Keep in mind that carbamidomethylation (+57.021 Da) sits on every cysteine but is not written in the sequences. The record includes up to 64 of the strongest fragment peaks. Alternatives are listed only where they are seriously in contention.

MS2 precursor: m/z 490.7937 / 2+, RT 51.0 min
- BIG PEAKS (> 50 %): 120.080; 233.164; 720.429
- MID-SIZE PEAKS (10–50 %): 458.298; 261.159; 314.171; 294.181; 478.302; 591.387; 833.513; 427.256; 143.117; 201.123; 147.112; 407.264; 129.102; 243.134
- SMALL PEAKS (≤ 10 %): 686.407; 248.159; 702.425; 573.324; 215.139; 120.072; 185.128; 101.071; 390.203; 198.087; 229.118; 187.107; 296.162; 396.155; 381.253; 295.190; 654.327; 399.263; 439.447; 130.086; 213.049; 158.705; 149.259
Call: FLEIALFK
Chance of being right: 99%
Modifications: none
Chemical formula: C50H77N9O11
Calculated monoisotopic mass: 979.5743 Da
Mass error: -1.4 ppm
Matched intensity: 74%
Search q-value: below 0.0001
From protein: DNA-directed RNA polymerase III subunit RPC1 (RPO31, P04051)
Location: 1070-1077
Neutral mass: 979.573 Da
Explained peaks:
147.112,y1 +K
294.181,y2 +F
407.264,y3 +L
478.302,y4 +A
591.387,y5 +I
720.429,y6 +E
833.513,y7 +L
261.159,b2 +FL
390.203,b3 +E
129.102,y1-H2O
130.086,y1-NH3
233.164,a2
185.128,internal IA
215.139,internal LE-CO
243.134,internal LE
296.162,internal EIA-H2O
314.171,internal EIA
427.256,internal LEIA
120.080,imm F

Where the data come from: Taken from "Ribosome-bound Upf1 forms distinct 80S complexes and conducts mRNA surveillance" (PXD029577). The analysed material came from Saccharomyces cerevisiae. Experimental condition: method: Orbitrap Fusion Lumos, C-terminal FLAG tag dataset. Protease: trypsin.